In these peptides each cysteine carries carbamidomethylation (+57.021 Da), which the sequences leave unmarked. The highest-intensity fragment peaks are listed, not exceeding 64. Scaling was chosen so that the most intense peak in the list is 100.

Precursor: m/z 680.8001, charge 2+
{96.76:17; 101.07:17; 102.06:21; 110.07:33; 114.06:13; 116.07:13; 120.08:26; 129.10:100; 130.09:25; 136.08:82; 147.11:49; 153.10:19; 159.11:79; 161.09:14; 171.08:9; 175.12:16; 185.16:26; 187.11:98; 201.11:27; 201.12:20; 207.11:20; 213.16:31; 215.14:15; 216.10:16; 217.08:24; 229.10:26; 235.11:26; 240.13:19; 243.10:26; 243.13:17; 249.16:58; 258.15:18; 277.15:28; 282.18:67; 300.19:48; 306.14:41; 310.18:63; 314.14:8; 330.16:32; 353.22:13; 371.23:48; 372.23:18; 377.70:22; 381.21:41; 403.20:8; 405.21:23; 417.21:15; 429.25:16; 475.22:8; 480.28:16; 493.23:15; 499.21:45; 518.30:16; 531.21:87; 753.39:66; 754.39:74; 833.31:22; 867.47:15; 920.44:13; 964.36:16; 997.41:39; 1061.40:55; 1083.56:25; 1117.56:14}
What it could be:
  SVIPMYDM[+15.9949]GGM[+15.9949]K (very likely, 85%)
  none of these (long shot, 15%)
Elemental formula: C57H93N13O19S3 | Calculated monoisotopic mass: 1359.5873 Da | Share of listed intensity explained: 40% | Bonds covered: 5 of 11 | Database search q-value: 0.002 | Precursor neutral mass: 1359.586 Da
Fragment ions: 147.11 is y1, 833.31 is y7, 964.36 is y8, 1061.40 is y9, 531.21 is y9^2, 187.11 is b2, 300.19 is b3, 129.10 is y1-H2O, 130.09 is y1-NH3, 997.41 is y9-CH4SO, 499.21 is y9-CH4SO^2, 282.18 is b3-H2O, 159.11 is a2, 136.08 is imm Y

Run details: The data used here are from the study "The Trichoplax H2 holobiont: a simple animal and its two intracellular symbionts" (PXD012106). Material from Trichoplax sp. H2 was analysed. Experimental condition: material: whole animals. Proteolytic enzyme: trypsin. Mass spectrometer: Q Exactive. Fragmentation method: HCD.